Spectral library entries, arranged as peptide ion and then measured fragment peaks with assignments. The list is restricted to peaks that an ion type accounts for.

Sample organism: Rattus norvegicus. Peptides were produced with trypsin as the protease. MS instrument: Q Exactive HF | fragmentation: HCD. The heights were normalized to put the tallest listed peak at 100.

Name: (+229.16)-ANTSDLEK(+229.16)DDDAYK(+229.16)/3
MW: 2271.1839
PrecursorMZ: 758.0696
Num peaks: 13
230.170 100 cleaved tag
376.276 58 y1
610.376 46 y3
656.868 24 y7++
659.378 19 b8++
716.890 25 b9++
718.358 35 b5
725.410 47 y4
752.068 18 precursor-H2O+++
752.401 30 precursor-NH3+++
774.400 33 b10++
777.924 37 y9++
831.916 55 b11++
P(correct): 99%

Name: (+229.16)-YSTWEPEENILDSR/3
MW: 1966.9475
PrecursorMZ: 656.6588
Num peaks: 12
102.056 42 imm(E)
159.092 45 imm(W)
175.119 62 y1
230.171 83 cleaved tag
262.151 100 y2
490.256 28 y4
581.314 63 b3
717.387 37 y6
767.390 62 b4
846.428 32 y7
896.439 80 b5
1072.529 61 y9
P(correct): 99%